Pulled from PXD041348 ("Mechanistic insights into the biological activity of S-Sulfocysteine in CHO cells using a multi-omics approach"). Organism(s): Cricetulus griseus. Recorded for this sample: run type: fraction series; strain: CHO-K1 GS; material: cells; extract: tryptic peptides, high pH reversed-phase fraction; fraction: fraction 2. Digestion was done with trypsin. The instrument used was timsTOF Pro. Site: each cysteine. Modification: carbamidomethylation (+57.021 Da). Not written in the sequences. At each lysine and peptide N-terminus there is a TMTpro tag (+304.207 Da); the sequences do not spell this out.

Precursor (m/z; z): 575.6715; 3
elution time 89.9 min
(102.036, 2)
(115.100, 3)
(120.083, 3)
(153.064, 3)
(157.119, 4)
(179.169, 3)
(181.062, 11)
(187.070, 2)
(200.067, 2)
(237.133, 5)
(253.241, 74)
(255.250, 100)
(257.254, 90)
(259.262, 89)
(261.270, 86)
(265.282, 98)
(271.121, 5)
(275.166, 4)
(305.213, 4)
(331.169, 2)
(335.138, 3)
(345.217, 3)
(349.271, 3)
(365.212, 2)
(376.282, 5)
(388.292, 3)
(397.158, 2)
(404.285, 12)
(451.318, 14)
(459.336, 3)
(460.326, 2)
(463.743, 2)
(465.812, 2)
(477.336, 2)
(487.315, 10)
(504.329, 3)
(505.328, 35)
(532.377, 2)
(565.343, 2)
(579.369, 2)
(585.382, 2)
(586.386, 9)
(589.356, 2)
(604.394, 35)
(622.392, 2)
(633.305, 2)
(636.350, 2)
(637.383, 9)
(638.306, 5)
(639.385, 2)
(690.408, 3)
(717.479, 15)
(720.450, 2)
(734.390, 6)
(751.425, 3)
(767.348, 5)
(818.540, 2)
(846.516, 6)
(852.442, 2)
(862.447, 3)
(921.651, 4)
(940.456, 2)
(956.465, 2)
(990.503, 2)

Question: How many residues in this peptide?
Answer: 10 residues in total.

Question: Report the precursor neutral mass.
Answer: Mass (neutral) 1723.993 Da, computed as (m/z − 1.00728) × 3.

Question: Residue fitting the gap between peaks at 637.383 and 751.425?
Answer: The match is asparagine (N): gap 114.042, residue mass 114.043.

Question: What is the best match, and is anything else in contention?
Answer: VTVLEQNGEK, probability 99%

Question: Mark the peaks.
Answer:
451.318  y1
637.383  y3
751.425  y4
404.285  b1
505.328  b2
604.394  b3
717.479  b4
846.516  b5
734.390  y4-NH3
862.447  y5-NH3
990.503  y6-H2O
487.315  b2-H2O
586.386  b3-H2O
376.282  a1
477.336  a2
305.213  intact tag